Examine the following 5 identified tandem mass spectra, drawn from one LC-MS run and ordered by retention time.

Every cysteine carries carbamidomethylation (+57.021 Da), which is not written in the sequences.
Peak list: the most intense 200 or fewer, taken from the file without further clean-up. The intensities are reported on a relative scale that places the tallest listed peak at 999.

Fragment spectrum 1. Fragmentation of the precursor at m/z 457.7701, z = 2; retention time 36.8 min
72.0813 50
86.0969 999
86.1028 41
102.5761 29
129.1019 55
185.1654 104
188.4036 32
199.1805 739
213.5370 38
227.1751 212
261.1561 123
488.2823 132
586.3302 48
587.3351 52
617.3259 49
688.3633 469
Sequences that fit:
#1 LIAEGGLGGK (prob. 0.90)
Modifications: none
Matched peaks: y3 = 261.1561; y6 = 488.2823; y7 = 617.3259; y8 = 688.3633; b2 = 227.1751; y1-H2O = 129.1019; a2 = 199.1805; L/I immonium = 86.0969

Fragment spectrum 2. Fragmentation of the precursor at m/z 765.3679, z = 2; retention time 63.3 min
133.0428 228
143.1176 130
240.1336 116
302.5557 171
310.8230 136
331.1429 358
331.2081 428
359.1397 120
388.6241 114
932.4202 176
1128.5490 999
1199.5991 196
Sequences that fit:
#1 AVCAPVEEIDDGVR (prob. 0.90)
Modifications: only the fixed ones
Matched peaks: y3 = 331.2081; y8 = 932.4202; y10 = 1128.5490; y11 = 1199.5991; b3 = 331.1429; a2 = 143.1176; C(cam) immonium = 133.0428

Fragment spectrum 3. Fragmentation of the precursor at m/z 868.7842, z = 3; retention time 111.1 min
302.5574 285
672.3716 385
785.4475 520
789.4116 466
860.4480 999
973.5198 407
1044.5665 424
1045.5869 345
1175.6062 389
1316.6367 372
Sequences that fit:
#1 RESTVVLTSGDGGGLMAIADLESAVR (prob. 0.90)
Modifications: none
Matched peaks: y7 = 789.4116; y8 = 860.4480; y10 = 1044.5665; y11 = 1175.6062; b6 = 672.3716; b7 = 785.4475; b9 = 973.5198; b14 = 1316.6367

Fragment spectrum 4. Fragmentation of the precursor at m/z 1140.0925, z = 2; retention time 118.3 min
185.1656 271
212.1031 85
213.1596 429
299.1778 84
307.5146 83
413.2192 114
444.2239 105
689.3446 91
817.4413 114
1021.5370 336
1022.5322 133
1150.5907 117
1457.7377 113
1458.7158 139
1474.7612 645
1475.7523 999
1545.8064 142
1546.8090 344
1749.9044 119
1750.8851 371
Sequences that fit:
#1 VLMSVGFAPNIEGFGLENTGVK (prob. 0.90)
Modifications: none
Matched peaks: y8 = 817.4413; y10 = 1021.5370; y11 = 1150.5907; y13 2+ = 689.3446; y14 = 1474.7612; y15 = 1545.8064; y17 = 1749.9044; b2 = 213.1596; y14-NH3 = 1457.7377; b4-H2O = 413.2192; a2 = 185.1656; int. PN = 212.1031; y10 isotope = 1022.5322; y14 isotope = 1475.7523

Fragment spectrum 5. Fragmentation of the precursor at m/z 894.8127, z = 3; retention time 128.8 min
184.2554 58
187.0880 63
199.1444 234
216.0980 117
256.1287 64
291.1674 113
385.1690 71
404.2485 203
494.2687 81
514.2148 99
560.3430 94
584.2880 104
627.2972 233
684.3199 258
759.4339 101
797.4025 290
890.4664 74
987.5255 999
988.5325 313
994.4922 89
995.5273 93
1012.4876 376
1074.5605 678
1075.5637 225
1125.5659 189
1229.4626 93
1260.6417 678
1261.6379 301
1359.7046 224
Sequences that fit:
#1 VVPASEELGISQIVWSPMAQGVLSGK (prob. 0.90)
Modifications: none
Matched peaks: y3 = 291.1674; y4 = 404.2485; y6 = 560.3430; y8 = 759.4339; y9 = 890.4664; y10 = 987.5255; y10 2+ = 494.2687; y11 = 1074.5605; y12 = 1260.6417; y13 = 1359.7046; b2 = 199.1444; b10 = 995.5273; int. SQ = 216.0980; int. PAS = 256.1287; int. PASE = 385.1690; int. PASEE = 514.2148; int. PMAQGV = 584.2880; int. PASEEL = 627.2972; y10 isotope = 988.5325; y11 isotope = 1075.5637; y12 isotope = 1261.6379

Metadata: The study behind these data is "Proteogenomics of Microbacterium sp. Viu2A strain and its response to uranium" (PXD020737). Source organism: Microbacterium sp. The sample: strain: Viu2A. Proteins were cut into peptides with trypsin. Instrument = Q Exactive HF.